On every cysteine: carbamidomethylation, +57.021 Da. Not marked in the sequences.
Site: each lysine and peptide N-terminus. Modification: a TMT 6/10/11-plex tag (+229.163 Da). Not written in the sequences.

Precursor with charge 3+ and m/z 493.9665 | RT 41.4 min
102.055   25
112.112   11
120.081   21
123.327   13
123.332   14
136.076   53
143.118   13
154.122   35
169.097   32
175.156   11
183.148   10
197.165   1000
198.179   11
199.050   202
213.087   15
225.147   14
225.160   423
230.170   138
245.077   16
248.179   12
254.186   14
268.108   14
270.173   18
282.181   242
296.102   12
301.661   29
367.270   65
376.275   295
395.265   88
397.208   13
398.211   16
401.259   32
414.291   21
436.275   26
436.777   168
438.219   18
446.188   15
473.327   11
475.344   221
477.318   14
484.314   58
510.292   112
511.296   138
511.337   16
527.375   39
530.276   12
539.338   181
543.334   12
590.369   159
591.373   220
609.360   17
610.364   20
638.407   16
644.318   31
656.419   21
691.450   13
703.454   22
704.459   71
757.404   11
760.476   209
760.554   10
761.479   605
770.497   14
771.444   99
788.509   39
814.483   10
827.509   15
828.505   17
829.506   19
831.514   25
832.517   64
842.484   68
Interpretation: IALEDAVYK - 0.90
Mods: only the fixed ones | Monoisotopic mass: 1478.8750 Da | Precursor error: +1.8 ppm | Observed mass: 1478.878 Da
Interpreted peaks: 376.275 is y1; 539.338 is y2; 270.173 is y2^2; 638.407 is y3; 414.291 is b2; 527.375 is b3; 656.419 is b4; 771.444 is b5; 842.484 is b6; 814.483 is a6; 102.055 is imm E; 136.076 is imm Y; 230.170 is intact tag

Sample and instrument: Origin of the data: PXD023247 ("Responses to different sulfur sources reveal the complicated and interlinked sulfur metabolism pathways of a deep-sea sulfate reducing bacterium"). Species sampled: Oceanidesulfovibrio marinus. Recorded for this sample: run type: fraction series; strain: CS1; material: cells. Proteolysis was carried out with trypsin. Mass spectrometer Q Exactive Plus, fragmentation HCD.